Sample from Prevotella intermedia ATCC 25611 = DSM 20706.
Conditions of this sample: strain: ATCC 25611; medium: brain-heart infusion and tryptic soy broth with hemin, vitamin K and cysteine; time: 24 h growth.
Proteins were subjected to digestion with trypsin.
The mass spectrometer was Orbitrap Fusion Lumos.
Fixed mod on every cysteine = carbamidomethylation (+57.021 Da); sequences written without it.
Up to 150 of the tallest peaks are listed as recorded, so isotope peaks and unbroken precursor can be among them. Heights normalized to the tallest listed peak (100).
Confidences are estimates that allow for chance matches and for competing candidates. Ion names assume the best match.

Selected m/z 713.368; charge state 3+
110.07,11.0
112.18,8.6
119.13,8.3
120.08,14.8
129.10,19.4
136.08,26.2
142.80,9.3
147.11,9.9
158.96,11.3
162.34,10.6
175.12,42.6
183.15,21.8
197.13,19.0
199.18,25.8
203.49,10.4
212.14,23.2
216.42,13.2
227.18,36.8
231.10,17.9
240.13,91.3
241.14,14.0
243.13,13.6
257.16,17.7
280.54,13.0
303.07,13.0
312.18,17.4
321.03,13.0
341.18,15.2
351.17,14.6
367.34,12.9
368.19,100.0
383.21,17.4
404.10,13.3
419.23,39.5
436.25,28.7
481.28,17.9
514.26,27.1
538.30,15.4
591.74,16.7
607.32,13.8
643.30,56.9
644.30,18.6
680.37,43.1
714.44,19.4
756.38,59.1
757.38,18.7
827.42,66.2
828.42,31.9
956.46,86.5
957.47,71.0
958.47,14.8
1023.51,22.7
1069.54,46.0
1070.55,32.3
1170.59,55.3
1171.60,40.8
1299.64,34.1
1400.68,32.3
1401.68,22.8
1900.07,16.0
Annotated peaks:
- 175.12: y1
- 312.18: y2
- 383.21: y3
- 514.26: y4
- 643.30: y5
- 756.38: y6
- 827.42: y7
- 956.46: y8
- 1170.59: y10
- 1299.64: y11
- 1400.68: y12
- 240.13: b2
- 368.19: b3
- 481.28: b4
- 538.30: b5
- 1069.54: b10
- 351.17: b3-17
- 607.32: b6-18
- 212.14: a2
- 231.10: internal-TE
- 243.13: internal-LE
- 110.07: H immonium
- 241.14: b2+i
- 644.30: y5+i
- 757.38: y6+i
- 828.42: y7+i
- 957.47: y8+i
- 958.47: y8+2i
- 1070.55: b10+i
- 1171.60: y10+i
- 1401.68: y12+i
Best hit: [Delta:H(2)C(2)]-VNQIGSLTETLEAIEMAHR - 0.85; else anything else - 0.15
Modified residues: an acetaldehyde adduct on the N-terminus | Calculated mass: 2137.0838 Da | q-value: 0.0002 | Protein's organism: Prevotella intermedia | Neutral mass: 2137.082 Da | Stretches of unproven order: V1-N2, S6-L7